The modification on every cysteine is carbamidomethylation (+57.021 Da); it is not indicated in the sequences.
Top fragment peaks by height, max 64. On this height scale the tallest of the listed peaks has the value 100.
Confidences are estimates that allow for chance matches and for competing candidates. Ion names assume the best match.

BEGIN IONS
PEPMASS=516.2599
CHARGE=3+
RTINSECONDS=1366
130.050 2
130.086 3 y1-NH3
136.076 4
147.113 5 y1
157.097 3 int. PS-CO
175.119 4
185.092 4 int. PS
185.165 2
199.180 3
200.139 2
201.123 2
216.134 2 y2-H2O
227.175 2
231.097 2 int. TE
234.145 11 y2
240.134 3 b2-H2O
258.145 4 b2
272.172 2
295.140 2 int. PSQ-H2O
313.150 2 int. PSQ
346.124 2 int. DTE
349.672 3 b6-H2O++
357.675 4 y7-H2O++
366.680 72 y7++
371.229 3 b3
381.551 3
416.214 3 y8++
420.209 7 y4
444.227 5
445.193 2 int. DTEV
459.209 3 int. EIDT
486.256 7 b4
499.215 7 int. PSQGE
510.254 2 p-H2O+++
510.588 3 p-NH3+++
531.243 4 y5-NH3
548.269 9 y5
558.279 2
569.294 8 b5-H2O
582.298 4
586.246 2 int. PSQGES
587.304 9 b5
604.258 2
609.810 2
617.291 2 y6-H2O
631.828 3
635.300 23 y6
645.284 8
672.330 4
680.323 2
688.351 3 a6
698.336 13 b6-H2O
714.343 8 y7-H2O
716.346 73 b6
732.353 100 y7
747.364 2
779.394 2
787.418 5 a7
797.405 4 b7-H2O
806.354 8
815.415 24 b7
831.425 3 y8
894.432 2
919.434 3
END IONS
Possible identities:
#1 KEIDTEVPSQGESK, 0.99
PTMs: none
Elemental formula: C64H107N17O27
Monoisotopic mass: 1545.7522 Da
Share of listed intensity explained: 85%
Cleavages seen: 11 of 13

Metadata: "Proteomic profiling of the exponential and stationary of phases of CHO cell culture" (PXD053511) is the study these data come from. The specimen is from Cricetulus griseus. Sample details: strain: CHO-K1GS (non-antibody producing); material: cell pellet; medium: CD FortiCHO with 4 mM L-glutamine; treatment: cycloheximide before harvest; dose: 100 µg/ml for 5 min; time: 96 h (exponential phase). Peptides were generated by digestion with trypsin. Precursors were fragmented using HCD; instrument: Orbitrap Eclipse.